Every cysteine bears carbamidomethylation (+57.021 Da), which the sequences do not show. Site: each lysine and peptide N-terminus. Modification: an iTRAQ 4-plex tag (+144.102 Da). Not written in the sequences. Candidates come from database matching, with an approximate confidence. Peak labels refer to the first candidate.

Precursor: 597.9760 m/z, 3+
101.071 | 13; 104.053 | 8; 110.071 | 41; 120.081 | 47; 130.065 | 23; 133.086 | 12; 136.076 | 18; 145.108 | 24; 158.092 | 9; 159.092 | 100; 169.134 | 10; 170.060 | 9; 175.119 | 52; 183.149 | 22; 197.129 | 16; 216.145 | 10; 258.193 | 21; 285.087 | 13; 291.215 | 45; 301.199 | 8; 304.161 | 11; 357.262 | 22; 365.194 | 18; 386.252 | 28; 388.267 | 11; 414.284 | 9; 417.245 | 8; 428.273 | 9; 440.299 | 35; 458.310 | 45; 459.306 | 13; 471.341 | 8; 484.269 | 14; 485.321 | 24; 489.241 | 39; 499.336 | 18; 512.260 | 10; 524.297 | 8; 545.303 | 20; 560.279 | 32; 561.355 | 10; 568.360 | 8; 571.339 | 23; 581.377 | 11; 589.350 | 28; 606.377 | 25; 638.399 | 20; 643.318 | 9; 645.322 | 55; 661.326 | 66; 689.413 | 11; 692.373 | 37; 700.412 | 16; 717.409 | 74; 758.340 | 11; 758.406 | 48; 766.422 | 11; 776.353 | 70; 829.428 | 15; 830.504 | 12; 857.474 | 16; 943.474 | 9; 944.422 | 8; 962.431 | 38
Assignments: immonium Q (101.071), immonium M (104.053), tag ion (145.108), y1-17 (158.092), immonium W (159.092), y1 (175.119), b1 (258.193), y2 (304.161), b2 (357.262), b3-18 (440.299), b3 (458.310), y4 (489.241), y5 (560.279), a4 (561.355), b4-18 (571.339), b4 (589.350), y6-18 (643.318), y6 (661.326), a5 (689.413), b5 (717.409), y7-18 (758.340), y7 (776.353), y8-18 (944.422), y8 (962.431)
Rank 1: LVTMQIWDTAGQER, high
Mass error: -2.5 ppm
Share of listed intensity explained: 50%
Backbone bonds with an ion: 12 of 13
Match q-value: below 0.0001
From protein: Ras-related protein Rab-7a (Rab7a, P51150)
Protein positions: 56-69
Taxon: Mus musculus
Measured neutral mass: 1790.906 Da
Order not fixed by the main ion series: G11-Q12

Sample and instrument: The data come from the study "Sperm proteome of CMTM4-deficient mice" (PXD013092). The sample was prepared from Mus musculus. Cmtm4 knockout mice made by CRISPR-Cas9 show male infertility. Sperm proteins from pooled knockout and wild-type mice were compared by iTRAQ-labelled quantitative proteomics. Proteolysis: trypsin. MS used: Q Exactive.